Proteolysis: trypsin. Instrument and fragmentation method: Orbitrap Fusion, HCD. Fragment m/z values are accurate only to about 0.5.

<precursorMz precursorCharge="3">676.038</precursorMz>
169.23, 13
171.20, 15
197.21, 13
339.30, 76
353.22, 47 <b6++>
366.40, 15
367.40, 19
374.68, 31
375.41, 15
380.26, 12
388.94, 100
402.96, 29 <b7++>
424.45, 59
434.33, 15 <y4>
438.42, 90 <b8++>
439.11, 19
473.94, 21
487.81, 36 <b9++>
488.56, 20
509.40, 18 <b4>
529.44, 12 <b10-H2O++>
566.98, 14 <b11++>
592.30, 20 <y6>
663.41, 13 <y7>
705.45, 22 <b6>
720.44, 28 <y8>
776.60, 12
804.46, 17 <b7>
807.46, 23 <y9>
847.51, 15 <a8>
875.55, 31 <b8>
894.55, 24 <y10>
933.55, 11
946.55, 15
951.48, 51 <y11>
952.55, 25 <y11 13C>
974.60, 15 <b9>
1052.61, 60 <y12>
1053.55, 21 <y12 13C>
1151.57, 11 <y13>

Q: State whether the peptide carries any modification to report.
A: No.

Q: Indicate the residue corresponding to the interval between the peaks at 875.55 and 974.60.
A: The spacing of 99.05 matches valine (V), whose residue mass is 99.07.

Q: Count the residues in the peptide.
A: Length: 21 residues.

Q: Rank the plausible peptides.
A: SKRHPVVAVTGSSGAGTSTVK (99%)

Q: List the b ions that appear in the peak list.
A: b4, b6, b7, b8, b9 and b11.

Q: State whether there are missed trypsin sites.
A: Yes: after K2 and R3 (2 in all).

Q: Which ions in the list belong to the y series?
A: y4, y6, y7, y8, y9, y10, y11, y12 and y13.

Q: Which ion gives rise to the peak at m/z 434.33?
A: The m/z 434.33 peak is y4, meaning the last 4 residues (STVK), charge 1+.